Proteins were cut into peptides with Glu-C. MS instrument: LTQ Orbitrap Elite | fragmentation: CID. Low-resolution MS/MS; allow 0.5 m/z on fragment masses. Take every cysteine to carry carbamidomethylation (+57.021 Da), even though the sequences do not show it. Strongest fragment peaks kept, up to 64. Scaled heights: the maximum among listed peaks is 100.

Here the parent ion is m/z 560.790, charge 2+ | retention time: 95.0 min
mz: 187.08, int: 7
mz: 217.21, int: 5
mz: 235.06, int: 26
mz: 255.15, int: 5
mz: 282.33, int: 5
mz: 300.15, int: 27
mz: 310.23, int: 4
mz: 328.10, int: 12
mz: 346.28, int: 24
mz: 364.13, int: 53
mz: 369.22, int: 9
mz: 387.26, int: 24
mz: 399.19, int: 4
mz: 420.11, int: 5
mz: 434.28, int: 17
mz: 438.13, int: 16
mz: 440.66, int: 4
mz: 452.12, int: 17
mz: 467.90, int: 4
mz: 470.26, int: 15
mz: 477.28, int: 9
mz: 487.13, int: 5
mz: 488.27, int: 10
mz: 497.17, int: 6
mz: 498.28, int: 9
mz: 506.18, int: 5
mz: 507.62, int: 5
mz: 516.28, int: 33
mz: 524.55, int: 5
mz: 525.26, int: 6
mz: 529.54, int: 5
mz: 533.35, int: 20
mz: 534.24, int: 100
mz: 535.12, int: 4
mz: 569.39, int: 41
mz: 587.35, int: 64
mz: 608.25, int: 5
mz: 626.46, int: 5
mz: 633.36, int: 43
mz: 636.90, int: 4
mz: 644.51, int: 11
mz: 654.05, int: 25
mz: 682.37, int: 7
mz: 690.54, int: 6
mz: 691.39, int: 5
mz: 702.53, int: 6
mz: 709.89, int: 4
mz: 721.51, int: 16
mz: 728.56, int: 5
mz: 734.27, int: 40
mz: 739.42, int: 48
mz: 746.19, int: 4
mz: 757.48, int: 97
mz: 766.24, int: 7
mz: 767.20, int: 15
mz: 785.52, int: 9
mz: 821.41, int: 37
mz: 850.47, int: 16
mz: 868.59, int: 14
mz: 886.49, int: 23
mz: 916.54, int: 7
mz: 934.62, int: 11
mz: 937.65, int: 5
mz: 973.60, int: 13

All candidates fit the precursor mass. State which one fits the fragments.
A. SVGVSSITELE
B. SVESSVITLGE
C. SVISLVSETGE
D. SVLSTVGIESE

D, i.e. SVLSTVGIESE. Count of matched b and y ions: 4 for A, 5 for B, 8 for C and 17 for D.

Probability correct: 99%
Fragment matches: 187.08 b2, 235.06 y2, 282.33 b3-H2O, 300.15 b3, 364.13 y3, 369.22 b4-H2O, 387.26 b4, 470.26 b5-H2O, 477.28 y4, 488.27 b5, 534.24 y5, 535.12 y5 isotope, 569.39 b6-H2O, 587.35 b6, 626.46 b7-H2O, 633.36 y6, 644.51 b7, 734.27 y7, 739.42 b8-H2O, 757.48 b8, 821.41 y8, 886.49 b9, 916.54 y9-H2O, 934.62 y9, 973.60 b10